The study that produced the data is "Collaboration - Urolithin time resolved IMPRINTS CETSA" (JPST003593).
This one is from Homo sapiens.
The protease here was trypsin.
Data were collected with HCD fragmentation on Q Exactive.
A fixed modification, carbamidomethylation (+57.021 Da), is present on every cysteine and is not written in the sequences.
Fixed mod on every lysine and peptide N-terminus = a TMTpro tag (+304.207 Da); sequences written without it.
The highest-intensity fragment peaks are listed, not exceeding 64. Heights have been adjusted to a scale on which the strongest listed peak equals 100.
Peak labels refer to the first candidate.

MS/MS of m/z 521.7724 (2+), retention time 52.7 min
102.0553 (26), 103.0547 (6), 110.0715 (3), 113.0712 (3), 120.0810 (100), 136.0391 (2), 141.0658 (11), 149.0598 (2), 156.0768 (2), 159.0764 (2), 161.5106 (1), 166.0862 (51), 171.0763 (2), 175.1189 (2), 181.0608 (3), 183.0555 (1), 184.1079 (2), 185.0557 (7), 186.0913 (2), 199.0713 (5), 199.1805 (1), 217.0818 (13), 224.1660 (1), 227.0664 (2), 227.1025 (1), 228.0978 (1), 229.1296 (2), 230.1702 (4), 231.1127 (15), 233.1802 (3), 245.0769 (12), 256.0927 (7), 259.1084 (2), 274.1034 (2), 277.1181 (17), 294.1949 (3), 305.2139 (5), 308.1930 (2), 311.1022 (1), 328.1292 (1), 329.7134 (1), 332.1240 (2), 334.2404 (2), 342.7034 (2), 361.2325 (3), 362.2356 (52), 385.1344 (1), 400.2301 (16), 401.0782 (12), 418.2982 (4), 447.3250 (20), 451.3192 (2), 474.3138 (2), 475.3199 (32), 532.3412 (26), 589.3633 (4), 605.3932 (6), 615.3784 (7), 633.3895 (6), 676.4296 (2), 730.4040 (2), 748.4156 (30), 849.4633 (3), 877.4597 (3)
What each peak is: 166.0862 is y1 +F, 362.2356 is b1 +G, 475.3199 is b2 +I, 532.3412 is b3 +G, 633.3895 is b4 +T, 748.4156 is b5 +D, 877.4597 is b6 +E, 277.1181 is y2-H2O, 615.3784 is b4-H2O, 730.4040 is b5-H2O, 334.2404 is a1, 447.3250 is a2, 605.3932 is a4, 849.4633 is a6, 141.0658 is int(GT-H2O), 159.0764 is int(GT), 199.0713 is int(TD-H2O), 217.0818 is int(TD), 227.0664 is int(DE-H2O), 245.0769 is int(DE), 256.0927 is int(GTD-H2O), 274.1034 is int(GTD), 102.0553 is imm. E, 120.0810 is imm. F, 305.2139 is cleaved tag
Proposed peptide: GIGTDEF
P(correct): 0.98
Other possibilities: -
Mass error: -0.1 ppm
Explained intensity: 78%
Cleavages seen: 6 of 6
Protein's organism: Homo sapiens
Specificity: one end was not made by the enzyme
Residues whose order the peaks leave open: none